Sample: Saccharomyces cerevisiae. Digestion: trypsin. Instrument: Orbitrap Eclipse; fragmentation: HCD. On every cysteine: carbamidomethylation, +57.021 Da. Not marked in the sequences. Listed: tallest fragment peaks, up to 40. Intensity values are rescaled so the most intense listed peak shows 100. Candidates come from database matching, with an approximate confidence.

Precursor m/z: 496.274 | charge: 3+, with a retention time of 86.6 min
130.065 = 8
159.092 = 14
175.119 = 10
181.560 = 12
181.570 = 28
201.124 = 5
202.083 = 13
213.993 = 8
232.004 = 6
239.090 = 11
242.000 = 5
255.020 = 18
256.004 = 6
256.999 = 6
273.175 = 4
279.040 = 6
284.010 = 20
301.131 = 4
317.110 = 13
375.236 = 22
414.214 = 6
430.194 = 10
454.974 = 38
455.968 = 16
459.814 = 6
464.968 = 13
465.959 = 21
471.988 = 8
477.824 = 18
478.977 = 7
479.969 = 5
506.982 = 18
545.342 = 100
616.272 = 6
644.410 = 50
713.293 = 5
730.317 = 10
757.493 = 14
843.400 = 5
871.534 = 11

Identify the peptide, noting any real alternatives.
NSDLWNLVK[Acetyl]SIR, probability 99%

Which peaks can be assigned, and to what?
mz,ion
159.092,imm. W
175.119,y1+
201.124,int(SI)
202.083,b2+
273.175,y4++
301.131,int(WN)
317.110,b3+
375.236,y3+
414.214,int(LWN)
430.194,b4+
545.342,y4+
616.272,b5+
644.410,y5+
713.293,b6-NH3+
730.317,b6+
757.493,y6+
843.400,b7+
871.534,y7+